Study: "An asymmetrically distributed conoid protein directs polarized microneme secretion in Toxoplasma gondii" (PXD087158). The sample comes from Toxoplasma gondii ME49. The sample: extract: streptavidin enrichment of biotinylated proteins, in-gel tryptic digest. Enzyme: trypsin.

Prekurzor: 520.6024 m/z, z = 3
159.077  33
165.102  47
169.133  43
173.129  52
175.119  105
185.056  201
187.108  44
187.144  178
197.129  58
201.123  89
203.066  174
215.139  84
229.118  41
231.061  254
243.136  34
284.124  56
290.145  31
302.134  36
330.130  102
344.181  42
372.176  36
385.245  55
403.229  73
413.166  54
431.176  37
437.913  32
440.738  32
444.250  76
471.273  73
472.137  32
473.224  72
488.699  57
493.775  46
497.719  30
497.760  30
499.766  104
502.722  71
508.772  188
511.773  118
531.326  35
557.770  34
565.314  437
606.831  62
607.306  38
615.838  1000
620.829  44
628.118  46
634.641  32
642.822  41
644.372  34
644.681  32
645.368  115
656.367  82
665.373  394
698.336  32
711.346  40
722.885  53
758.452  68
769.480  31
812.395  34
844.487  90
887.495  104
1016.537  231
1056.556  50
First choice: DDVTLEEINKIDR (0.99)
Mods: none | Theoretical neutral mass: 1558.7839 Da | Precursor error: +1.0 ppm | Explained intensity: 74% | Backbone bonds with an ion: 12 of 12 | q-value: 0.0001 | Protein: Serine/threonine-protein phosphatase T (TGME49_312200, A0A125YH76) | Protein's organism: Toxoplasma gondii | Measured neutral mass: 1558.785 Da
Interpreted peaks: y10 2+ (615.838); y9 2+ (565.314); y11 2+ (665.373); b2 (231.061); y8 (1016.537); y8 2+ (508.772); int TL-CO (187.144); a2 (203.066); y5 (645.368); y1 (175.119); y8-H2O 2+ (499.766); y7 (887.495); b3 (330.130); int VT (201.123); int TL (215.139); y11-H2O 2+ (656.367); y7 2+ (444.250); y3 (403.229); int TLEE (473.224); y6 (758.452); y10-H2O 2+ (606.831); int TL-H2O (197.129); b4-H2O (413.166); y12 2+ (722.885); int VT-CO (173.129); int TLE (344.181); int ID (229.118); b4 (431.176); a3 (302.134); int LEE (372.176); y4 (531.326); int LE (243.136); y2 (290.145)